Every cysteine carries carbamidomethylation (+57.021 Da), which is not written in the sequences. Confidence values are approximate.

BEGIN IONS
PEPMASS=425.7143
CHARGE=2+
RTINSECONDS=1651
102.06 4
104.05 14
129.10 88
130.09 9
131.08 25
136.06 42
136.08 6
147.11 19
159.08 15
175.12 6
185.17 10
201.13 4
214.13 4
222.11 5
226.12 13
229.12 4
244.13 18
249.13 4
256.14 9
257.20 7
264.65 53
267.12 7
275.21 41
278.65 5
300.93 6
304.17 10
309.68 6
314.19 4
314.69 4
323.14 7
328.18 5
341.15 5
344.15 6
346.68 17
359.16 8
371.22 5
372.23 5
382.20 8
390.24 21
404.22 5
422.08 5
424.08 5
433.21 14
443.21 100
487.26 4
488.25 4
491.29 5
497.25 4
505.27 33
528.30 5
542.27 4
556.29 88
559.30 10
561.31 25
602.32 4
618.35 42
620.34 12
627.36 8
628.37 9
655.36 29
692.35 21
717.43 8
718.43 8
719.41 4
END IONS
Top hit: SAMKEER (0.90)
Modified residues: none
Error: +14.8 ppm
Explained intensity: 16%
Backbone bonds with an ion: 6 of 6
Residues whose order the peaks leave open: none
Fragment ions:
175.12 y1
304.17 y2
433.21 y3
561.31 y4
692.35 y5
346.68 y5++
382.20 y6++
159.08 b2
131.08 a2
102.06 immonium E
104.05 immonium M

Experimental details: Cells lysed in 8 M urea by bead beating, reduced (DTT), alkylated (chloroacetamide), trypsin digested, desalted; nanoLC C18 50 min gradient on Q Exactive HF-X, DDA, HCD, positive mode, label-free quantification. Experimental condition: material: bacterial cells; medium: meat simulation medium; time: exponential growth phase. Proteolysis: trypsin. Fragmentation: HCD; instrument: Q Exactive HF-X.